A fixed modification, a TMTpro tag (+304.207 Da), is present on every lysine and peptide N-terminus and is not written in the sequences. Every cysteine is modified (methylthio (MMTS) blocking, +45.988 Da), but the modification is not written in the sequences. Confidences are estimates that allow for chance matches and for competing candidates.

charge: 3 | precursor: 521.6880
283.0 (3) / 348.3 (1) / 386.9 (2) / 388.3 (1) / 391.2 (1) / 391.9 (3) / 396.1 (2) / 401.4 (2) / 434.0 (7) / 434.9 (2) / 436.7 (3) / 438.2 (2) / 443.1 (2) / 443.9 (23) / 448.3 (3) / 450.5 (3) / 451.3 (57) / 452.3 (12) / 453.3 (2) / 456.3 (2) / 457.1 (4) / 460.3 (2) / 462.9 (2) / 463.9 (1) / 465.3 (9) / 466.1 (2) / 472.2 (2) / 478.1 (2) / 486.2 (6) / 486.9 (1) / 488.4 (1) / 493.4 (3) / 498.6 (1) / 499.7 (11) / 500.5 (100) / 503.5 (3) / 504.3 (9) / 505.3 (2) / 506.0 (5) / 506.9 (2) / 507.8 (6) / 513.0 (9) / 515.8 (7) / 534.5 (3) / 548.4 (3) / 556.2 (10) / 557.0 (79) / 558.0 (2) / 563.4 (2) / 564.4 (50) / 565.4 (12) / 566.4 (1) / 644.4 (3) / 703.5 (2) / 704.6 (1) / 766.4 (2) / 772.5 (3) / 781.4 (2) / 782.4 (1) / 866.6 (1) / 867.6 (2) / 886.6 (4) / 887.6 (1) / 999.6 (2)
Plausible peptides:
1) ILIQNLIK - 50%
2) ILLQNLLK - 50%
Ions assigned (top candidate): 451.3 is y1; 564.4 is y2; 283.0 is y2++; 644.4 is b3; 772.5 is b4; 886.6 is b5; 443.9 is b5++; 500.5 is b6++; 557.0 is b7++; 503.5 is a2; 452.3 is y1 isotope; 565.4 is y2 isotope; 887.6 is b5 isotope

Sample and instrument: Taxon: Homo sapiens. Recorded for this sample: strain: neuroblastoma cell line expressing inducible ALK-BirA*; material: cells; extract: streptavidin pull-down of biotinylated proteins. Protease: trypsin. Note that the data were acquired on Orbitrap Fusion Lumos with CID fragmentation. The fragment scans are low resolution (about ±0.5 m/z).